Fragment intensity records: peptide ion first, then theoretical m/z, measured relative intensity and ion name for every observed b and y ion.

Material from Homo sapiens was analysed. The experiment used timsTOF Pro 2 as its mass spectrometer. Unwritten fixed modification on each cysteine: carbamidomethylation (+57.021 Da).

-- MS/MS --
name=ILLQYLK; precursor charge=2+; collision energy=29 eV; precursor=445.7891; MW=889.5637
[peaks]
227.175[21] b2
260.197[22] y2
423.260[52] y3
468.318[16] b4
551.319[21] y4
631.381[13] b5
664.403[100] y5
777.487[31] y6

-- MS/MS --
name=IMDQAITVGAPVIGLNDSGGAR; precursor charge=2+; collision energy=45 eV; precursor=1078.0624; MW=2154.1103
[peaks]
245.132[21] b2
360.159[10] b3
360.199[8] y4
447.231[36] y5
488.217[15] b4
559.254[100] b5
562.258[15] y6
672.339[88] b6
676.301[19] y7
773.386[39] b7
789.385[18] y8
846.406[58] y9
872.455[86] b8
929.476[30] b9
959.490[29] y10
1000.513[63] b10
1058.559[7] y11
1097.566[7] b11
1155.612[80] y12
1196.634[10] b12
1226.649[21] y13
1283.670[48] y14
1309.718[9] b13
1382.739[16] y15
1479.824[2] b15
1483.786[19] y16
1596.870[8] y17
1667.907[8] y18

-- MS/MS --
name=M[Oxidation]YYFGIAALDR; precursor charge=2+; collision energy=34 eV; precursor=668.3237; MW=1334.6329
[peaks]
403.230[61] y3
474.169[41] b3
474.267[47] y4
545.304[23] y5
621.238[9] b4
658.388[32] y6
715.410[60] y7
791.343[36] b6
862.380[35] b7
862.478[100] y8
1025.542[38] y9
1046.502[48] b9
1188.605[12] y10

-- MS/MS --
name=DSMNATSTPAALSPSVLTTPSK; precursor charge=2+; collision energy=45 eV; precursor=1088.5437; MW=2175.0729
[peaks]
331.198[8] y3
432.245[44] y4
448.150[51] b4
519.187[50] b5
533.293[47] y5
620.234[51] b6
646.377[100] y6
707.266[47] b7
808.314[32] b8
929.530[27] y9
1016.562[65] y10
1047.441[38] b11
1129.646[4] y11
1368.773[10] y14

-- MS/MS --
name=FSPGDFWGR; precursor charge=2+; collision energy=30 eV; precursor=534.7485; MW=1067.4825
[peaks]
232.140[72] y2
389.182[74] b4
418.220[87] y3
565.288[42] y4
680.315[92] y5
737.337[100] y6
834.389[99] y7
921.421[35] y8

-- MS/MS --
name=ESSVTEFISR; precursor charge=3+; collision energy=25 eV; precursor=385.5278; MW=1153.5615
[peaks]
375.235[100] y3
504.230[33] b5
513.267[53] y9(2+)
522.303[84] y4
633.273[40] b6
780.341[30] b7

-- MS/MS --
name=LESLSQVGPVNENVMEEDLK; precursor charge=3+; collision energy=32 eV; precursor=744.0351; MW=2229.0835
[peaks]
243.134[88] b2
330.166[19] b3
375.224[56] y3
443.250[78] b4
489.234[62] y8(2+)
504.266[79] y4
530.282[66] b5
610.777[61] y10(2+)
633.309[76] y5
658.341[100] b6
660.311[53] y11(2+)
708.837[62] y12(2+)
737.348[81] y13(2+)
757.409[92] b7
764.349[53] y6
786.882[47] y14(2+)
814.430[45] b8
863.418[33] y7
894.428[58] y16(2+)
950.970[67] y17(2+)
977.461[71] y8
994.486[49] y18(2+)
1010.552[38] b10
1106.503[66] y9
1124.595[51] b11
1220.546[44] y10
1253.637[67] b12
1319.615[44] y11

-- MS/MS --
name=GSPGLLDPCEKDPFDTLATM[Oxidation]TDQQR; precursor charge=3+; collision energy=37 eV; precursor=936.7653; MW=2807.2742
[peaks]
412.219[69] b5
431.236[46] y3
448.201[72] y7(2+)
483.719[77] y8(2+)
525.303[71] b6
546.263[55] y4
590.785[66] y10(2+)
640.330[56] b7
647.311[57] y5
648.298[74] y11(2+)
757.353[73] b14(2+)
770.359[73] y13(2+)
794.346[57] y6
865.391[51] b16(2+)
895.394[34] y7
897.413[47] b9
921.933[61] b17(2+)
957.451[100] b18(2+)
966.431[90] y8
1007.975[79] b19(2+)
1079.515[16] y9
1084.983[58] y18(2+)
1142.496[68] y19(2+)
1180.563[46] y10
1189.530[96] b22(2+)
1199.038[48] y20(2+)
1295.590[57] y11
1654.738[40] y14

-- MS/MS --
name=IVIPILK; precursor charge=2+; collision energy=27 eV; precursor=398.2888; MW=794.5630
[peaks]
213.160[74] b2
260.197[58] y2
326.244[68] b3
373.281[64] y3
470.334[70] y4
583.418[84] y5
682.486[100] y6

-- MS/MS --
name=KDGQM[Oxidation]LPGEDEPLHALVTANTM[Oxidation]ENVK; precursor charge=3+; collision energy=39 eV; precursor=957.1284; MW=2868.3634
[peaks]
722.367[100] y13(2+)
737.350[99] y6
782.359[68] b14(2+)
874.420[84] b16(2+)
923.954[76] b17(2+)
1122.546[67] y10
1216.515[37] b11
1306.667[44] y12

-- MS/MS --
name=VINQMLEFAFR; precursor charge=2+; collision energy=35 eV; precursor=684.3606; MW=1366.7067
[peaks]
213.160[54] b2
322.187[93] y2
327.203[49] b3
393.224[100] y3
455.261[26] b4
540.293[26] y4
586.302[37] b5
669.336[45] y5
782.420[85] y6
913.460[59] y7
1041.519[52] y8
1155.562[17] y9